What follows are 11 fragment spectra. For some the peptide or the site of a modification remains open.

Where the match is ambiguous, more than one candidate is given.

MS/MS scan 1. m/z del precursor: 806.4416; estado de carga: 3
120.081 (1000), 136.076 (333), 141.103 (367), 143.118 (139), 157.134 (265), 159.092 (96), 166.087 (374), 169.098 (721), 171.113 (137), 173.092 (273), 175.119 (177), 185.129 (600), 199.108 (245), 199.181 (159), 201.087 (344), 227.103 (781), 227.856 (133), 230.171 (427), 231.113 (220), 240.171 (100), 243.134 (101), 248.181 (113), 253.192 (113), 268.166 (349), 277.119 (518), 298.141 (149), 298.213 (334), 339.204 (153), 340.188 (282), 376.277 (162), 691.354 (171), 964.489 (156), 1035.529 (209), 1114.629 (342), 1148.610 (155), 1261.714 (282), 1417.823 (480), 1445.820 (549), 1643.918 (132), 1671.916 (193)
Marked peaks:
120.08: F immonium
136.08: Y immonium
175.12: y1
964.49: b6
1035.53: b7
1148.61: b8
1261.71: b9
Plausible peptides: {"(tmt)-NSTFERALIM(ox)GK(tmt)QYQR isolated at M+1": "40%", "(tmt)-NSTFERALIM(ox)GK(tmt)QYQ(deam)R": "5%"}
Deamidation and a 13C precursor both add about 1 Da.
Observed mass: 2416.303 Da (M+1 peak)

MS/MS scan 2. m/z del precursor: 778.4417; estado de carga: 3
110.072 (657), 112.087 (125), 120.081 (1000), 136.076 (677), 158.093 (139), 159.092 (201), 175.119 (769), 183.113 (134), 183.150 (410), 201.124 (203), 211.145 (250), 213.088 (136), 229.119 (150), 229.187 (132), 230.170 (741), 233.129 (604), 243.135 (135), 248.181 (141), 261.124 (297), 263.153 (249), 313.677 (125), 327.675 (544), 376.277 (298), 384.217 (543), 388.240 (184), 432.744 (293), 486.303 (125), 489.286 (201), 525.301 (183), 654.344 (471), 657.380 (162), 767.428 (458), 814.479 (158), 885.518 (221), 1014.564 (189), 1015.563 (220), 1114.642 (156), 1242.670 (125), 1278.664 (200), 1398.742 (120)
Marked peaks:
110.07: H immonium
112.09: R-NH3 immonium
158.09: y1-NH3
175.12: y1
183.11: internal-SL-H2O
183.15: internal-LP-CO
201.12: internal-SL
211.15: internal-LP
229.12: internal-EV
230.17: tag ion
243.14: internal-EL
263.15: b3++
327.68: b4++
384.22: b5++
388.24: b2
432.74: b6++
486.30: y4
489.29: b7++
525.30: b3
654.34: b4
767.43: b5
814.48: y7
885.52: y8
1014.56: y9
1015.56: y9 isotope
1242.67: y11
Plausible peptides: {"(tmt)-SAHELPLLEVEASLQPITR isolated at M+1": "99%"}
Mods: a TMT 6/10/11-plex tag on the N-terminus
Cleavages seen: 12 of 18
Observed mass: 2332.303 Da (M+1 peak)

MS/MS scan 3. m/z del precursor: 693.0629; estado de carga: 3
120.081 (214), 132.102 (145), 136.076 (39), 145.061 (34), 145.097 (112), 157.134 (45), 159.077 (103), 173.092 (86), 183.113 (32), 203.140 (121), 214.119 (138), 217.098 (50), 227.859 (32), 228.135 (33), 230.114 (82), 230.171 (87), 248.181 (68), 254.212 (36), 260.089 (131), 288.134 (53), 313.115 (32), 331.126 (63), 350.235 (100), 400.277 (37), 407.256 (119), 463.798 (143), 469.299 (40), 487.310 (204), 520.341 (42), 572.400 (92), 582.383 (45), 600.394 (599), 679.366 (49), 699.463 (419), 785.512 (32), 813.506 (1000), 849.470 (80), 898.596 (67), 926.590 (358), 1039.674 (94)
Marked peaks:
120.08: F immonium
132.10: y1
145.06: internal-SG
145.10: internal-TA-CO
159.08: internal-SA
173.09: internal-TA
203.14: y2
214.12: internal-VN
228.14: internal-NL
230.11: internal-SAA
230.17: tag ion
260.09: internal-SGD
331.13: internal-ASGD
400.28: b2
469.30: b3-H2O
487.31: b3
572.40: a4
582.38: b4-H2O
600.39: b4
699.46: b5
785.51: a6
813.51: b6
898.60: a7
926.59: b7
1039.67: b8
Plausible peptides: {"(tmt)-GLSIVNLLFSAASGDVTAL": "99%"}
Mods: a TMT 6/10/11-plex tag on the N-terminus
Cleavages seen: 9 of 18
Observed mass: 2076.167 Da
Termini: one end was not made by the enzyme

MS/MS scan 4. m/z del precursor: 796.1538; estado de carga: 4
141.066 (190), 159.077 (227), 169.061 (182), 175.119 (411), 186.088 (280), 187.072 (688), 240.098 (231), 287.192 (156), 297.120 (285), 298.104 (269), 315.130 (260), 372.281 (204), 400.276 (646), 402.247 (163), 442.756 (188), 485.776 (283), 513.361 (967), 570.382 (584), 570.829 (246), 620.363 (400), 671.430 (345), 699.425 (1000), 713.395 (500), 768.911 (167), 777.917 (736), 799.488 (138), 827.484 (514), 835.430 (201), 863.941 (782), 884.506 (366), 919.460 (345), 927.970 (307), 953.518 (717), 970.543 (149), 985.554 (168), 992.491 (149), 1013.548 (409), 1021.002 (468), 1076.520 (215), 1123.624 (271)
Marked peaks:
159.08: internal-GE-CO
169.06: internal-GE-H2O
175.12: y1
186.09: internal-QG
187.07: internal-GE
287.19: b1
297.12: internal-GEQ-H2O
315.13: internal-GEQ
372.28: a2
400.28: b2
402.25: y3
485.78: y8++
513.36: b3
570.38: b4
570.83: y10++
620.36: y11++
671.43: a5
699.43: b5
713.40: y13++
768.91: y14-H2O++
777.92: y14++
799.49: a6
827.48: b6
835.43: y15++
863.94: y16++
884.51: b7
919.46: y17-NH3++
927.97: y17++
953.52: y8-NH3
970.54: y8
985.55: a8
992.49: y18++
1013.55: b8
1021.00: y19++
1076.52: y20-NH3++
1123.62: y10-NH3
Plausible peptides: {"(tmt)-GLIGEQGEQGEQGDEGEVGIP(ox)GRLENLR": "70%"}
Observed mass: 3180.586 Da

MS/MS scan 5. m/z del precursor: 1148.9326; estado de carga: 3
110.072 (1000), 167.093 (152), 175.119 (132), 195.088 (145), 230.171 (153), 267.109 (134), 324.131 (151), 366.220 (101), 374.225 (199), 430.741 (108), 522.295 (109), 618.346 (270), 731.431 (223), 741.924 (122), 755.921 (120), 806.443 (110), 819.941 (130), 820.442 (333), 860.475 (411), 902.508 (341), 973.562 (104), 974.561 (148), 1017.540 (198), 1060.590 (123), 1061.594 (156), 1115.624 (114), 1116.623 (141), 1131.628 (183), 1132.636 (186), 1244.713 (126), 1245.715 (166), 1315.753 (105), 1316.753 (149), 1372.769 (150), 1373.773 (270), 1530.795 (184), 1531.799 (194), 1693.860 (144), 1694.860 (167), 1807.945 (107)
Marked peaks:
110.07: H immonium
167.09: internal-GH-CO
175.12: y1
195.09: internal-GH
230.17: tag ion
267.11: internal-HE
324.13: internal-GHE
374.23: b2
618.35: b4
731.43: b5
819.94: b14++
860.48: b6
902.51: y10
973.56: b7
1017.54: y11
1060.59: b8
1061.59: b8 isotope
1131.63: b9
1132.64: b9 isotope
1244.71: b10
1245.72: b10 isotope
1315.75: b11
1316.75: b11 isotope
1372.77: b12
Plausible peptides: {"(tmt)-GSPFLELSALAGHELYGEEVVN(deam)SGGIVTGVGR": "95%"}
Mods: a TMT 6/10/11-plex tag on the N-terminus and deamidation on N22
Cleavages seen: 14 of 31
Observed mass: 3443.776 Da

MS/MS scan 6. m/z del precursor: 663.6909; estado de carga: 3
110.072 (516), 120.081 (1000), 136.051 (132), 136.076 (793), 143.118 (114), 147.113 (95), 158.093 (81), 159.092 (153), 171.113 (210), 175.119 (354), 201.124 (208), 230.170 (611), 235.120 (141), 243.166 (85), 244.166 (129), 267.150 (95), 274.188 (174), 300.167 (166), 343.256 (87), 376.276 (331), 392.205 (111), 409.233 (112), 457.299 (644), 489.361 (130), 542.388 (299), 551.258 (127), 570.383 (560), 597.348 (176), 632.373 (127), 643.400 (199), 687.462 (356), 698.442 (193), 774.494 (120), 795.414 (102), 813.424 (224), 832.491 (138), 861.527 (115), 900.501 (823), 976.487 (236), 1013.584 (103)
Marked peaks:
110.07: H immonium
136.08: Y immonium
143.12: internal-GI-CO
158.09: y1-NH3
171.11: internal-GI
175.12: y1
230.17: tag ion
274.19: y2
343.26: b1
409.23: y3-H2O
457.30: b3
542.39: a4
570.38: b4
597.35: y5
698.44: b5
813.42: y7
900.50: b7
976.49: y8
1013.58: b8
Plausible peptides: {"(tmt)-LGGIQSDIYSEGLH(ox)VR": "75%"}
Observed mass: 1988.051 Da

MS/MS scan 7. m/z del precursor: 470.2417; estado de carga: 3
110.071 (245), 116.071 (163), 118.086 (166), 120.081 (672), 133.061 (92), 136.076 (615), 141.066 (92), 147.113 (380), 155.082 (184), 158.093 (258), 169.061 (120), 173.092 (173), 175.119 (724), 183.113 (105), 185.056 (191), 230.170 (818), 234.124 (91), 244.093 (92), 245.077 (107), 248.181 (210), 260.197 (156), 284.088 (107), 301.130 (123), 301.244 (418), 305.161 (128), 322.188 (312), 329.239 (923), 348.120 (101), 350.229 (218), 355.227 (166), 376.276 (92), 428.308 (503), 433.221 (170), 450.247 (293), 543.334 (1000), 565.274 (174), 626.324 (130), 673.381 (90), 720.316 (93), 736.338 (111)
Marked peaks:
120.08: F immonium
158.09: y1-NH3
175.12: y1
230.17: tag ion
244.09: internal-DQ
245.08: internal-DE
301.24: a1
305.16: y2-NH3
322.19: y2
329.24: b1
428.31: b2
433.22: y3-NH3
450.25: y3
543.33: b3
565.27: y4
736.34: y6
Plausible peptides: {"(tmt)-VVDEGNDQFR isolated at M+1": "99%"}
Mods: a TMT 6/10/11-plex tag on the N-terminus
Cleavages seen: 8 of 9
Observed mass: 1407.703 Da (M+1 peak)

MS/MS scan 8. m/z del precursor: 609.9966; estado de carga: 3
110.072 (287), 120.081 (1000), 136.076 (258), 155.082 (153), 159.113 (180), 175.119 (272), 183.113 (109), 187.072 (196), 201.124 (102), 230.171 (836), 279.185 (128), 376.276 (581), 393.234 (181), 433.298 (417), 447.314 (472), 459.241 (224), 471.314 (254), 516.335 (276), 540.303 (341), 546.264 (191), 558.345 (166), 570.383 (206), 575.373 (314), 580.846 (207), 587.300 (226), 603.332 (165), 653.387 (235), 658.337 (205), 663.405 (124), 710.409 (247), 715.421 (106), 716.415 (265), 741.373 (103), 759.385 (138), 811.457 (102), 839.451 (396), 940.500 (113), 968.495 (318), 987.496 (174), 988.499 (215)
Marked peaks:
120.08: F immonium
230.17: tag ion
376.28: y1
433.30: y2
459.24: b2
516.34: y3-CH4SO
587.30: b3
658.34: b4
663.41: y4-CH4SO
741.37: b5-H2O
759.39: b5
987.50: b7
988.50: b7 isotope
Plausible peptides: {"(tmt)-NDQATIDLFM(ox)GK(tmt) isolated at M+1": "99%"}
Mods: a TMT 6/10/11-plex tag on the N-terminus, oxidation on M10 and a TMT 6/10/11-plex tag on K12
Cleavages seen: 7 of 11
Observed mass: 1826.968 Da (M+1 peak)

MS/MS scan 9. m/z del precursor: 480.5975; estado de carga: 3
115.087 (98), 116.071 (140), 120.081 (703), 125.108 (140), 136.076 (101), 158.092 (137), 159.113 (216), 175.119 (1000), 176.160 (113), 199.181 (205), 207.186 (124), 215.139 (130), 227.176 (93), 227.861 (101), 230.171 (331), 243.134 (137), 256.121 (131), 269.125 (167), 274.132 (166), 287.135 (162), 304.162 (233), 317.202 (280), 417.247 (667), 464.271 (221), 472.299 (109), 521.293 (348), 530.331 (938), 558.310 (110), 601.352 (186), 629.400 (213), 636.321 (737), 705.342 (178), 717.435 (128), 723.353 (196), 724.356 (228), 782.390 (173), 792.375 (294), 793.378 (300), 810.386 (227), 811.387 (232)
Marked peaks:
120.08: F immonium
158.09: y1-NH3
175.12: y1
199.18: internal-LL-CO
215.14: internal-LE-CO
227.18: internal-LL
230.17: tag ion
243.13: internal-LE
287.14: y2-NH3
304.16: y2
317.20: b1
417.25: y3
464.27: b2
521.29: b3
530.33: y4
629.40: y5
636.32: b4
705.34: b5-H2O
723.35: b5
724.36: b5 isotope
782.39: a6
792.38: b6-H2O
793.38: b6-H2O isotope
810.39: b6
811.39: b6 isotope
Plausible peptides: {"(tmt)-SFGDSSVLLER isolated at M+1": "99%"}
Mods: a TMT 6/10/11-plex tag on the N-terminus
Cleavages seen: 10 of 10
Observed mass: 1438.771 Da (M+1 peak)

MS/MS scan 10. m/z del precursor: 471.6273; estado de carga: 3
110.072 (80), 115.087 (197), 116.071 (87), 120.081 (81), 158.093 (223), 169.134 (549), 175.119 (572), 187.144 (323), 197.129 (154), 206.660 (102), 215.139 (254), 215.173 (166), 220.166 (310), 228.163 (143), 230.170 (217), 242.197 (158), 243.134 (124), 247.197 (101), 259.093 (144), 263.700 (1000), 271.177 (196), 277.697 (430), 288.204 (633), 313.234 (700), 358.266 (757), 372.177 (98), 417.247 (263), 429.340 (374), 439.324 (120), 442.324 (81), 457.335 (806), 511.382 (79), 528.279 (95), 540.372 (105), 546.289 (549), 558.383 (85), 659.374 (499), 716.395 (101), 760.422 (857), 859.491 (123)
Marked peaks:
158.09: y1-NH3
169.13: internal-VP-CO
175.12: y1
187.14: internal-TL-CO
197.13: internal-VP
215.14: internal-TL
220.17: b2-H2O++
230.17: tag ion
243.13: internal-LE
259.09: internal-EE
271.18: y2-NH3
277.70: b3++
288.20: y2
358.27: b1
372.18: internal-LEE
417.25: y3
429.34: a2
439.32: b2-H2O
457.34: b2
528.28: y4-H2O
546.29: y4
659.37: y5
760.42: y6
859.49: y7
Plausible peptides: {"(tmt)-KVPVTLEEIR": "98%"}
Mods: a TMT 6/10/11-plex tag on the N-terminus
Cleavages seen: 9 of 9
Observed mass: 1411.860 Da

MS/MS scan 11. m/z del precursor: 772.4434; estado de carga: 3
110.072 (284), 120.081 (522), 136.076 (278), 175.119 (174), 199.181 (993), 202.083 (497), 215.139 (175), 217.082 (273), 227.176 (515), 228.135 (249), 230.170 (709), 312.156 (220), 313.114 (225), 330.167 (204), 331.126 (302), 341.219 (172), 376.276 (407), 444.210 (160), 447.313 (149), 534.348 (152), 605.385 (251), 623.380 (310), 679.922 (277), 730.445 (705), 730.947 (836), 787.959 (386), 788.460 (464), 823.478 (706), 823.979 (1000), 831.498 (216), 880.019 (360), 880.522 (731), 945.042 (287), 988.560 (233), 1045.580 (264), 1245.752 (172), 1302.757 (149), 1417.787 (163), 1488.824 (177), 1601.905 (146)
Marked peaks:
199.18: a2
227.18: b2
230.17: tag ion
312.16: internal-SEL-H2O
313.11: internal-NSE-H2O
330.17: internal-SEL
331.13: internal-NSE
341.22: b3
376.28: y1
444.21: internal-LNSE
447.31: y2
534.35: y3
605.39: y4
623.38: y10++
679.92: y11++
730.45: y12++
730.95: y12++ isotope
787.96: y13++
788.46: y13++ isotope
823.48: y14++
823.98: y14++ isotope
831.50: y6-NH3
880.02: y15++
880.52: y15++ isotope
1245.75: y10
Plausible peptides: {"ILNSELADTLGNLLSRASAK(tmt)": "99%"}
Mods: a TMT 6/10/11-plex tag on K20
Cleavages seen: 12 of 19
Observed mass: 2314.308 Da

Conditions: organism=Drosophila melanogaster. Experimental condition: extract: iPOND streptavidin pull-down of EdU-labelled nascent chromatin; multiplexed conditions: EdU pulse and thymidine chase replicates. For digestion, trypsin was used. The experiment used HCD for fragmentation.